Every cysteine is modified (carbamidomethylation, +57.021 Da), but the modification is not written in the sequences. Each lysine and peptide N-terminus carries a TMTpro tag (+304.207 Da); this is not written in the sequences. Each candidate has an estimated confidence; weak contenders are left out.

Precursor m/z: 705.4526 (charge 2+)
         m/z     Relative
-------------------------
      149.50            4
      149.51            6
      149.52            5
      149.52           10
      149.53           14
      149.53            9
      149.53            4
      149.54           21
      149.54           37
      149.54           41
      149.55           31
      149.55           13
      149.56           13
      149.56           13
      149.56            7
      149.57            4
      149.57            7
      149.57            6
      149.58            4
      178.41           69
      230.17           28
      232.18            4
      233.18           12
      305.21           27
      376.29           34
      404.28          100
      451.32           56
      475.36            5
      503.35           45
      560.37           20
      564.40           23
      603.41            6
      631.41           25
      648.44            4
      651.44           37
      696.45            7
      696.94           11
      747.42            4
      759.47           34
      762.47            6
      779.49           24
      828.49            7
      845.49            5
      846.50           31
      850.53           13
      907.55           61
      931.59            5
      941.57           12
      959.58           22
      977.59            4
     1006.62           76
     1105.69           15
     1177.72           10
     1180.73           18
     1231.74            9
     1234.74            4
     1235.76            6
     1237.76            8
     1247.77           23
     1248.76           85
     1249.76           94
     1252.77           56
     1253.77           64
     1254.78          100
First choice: VVGAQSLK
Assignment confidence: almost certain
Modifications: only the fixed ones | Elemental formula: C51[13C]14H114N12[15N]4O17 | Calculated mass: 1408.8899 Da | Error: +0.5 ppm | Explained intensity: 44% | Bond coverage: 7 of 7 | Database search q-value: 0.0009 | Taxon: Homo sapiens | Observed mass: 1408.891 Da | Residues the ladder does not order: none
Annotated peaks:
ion	m/z
y1	451.32
y2	564.40
y3	651.44
y4	779.49
y5	850.53
y6	907.55
y7	1006.62
b1	404.28
b2	503.35
b3	560.37
b4	631.41
b5	759.47
b6	846.50
b7	959.58
y4-NH3	762.47
b6-H2O	828.49
b7-H2O	941.57
a1	376.29
a2	475.36
a4	603.41
a7	931.59
prec-H2O(2+)	696.45
prec-NH3(2+)	696.94
intact tag	305.21

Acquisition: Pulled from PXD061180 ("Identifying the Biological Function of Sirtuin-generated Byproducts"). The sample analysed here came from Homo sapiens. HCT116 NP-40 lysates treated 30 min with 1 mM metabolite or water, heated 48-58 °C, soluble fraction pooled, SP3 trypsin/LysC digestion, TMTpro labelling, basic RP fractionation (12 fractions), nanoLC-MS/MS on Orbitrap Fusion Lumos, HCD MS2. Experimental condition: strain: HCT116; material: cell lysate; extract: soluble fraction after 48-58 °C heat gradient; multiplexed treatments: water control, O-acetyl-ADP-ribose, ADP-ribose, nicotinamide, NAD, AMP (1 mM each). The peptides result from digestion with trypsin. Instrument and fragmentation method: Orbitrap Fusion Lumos, HCD.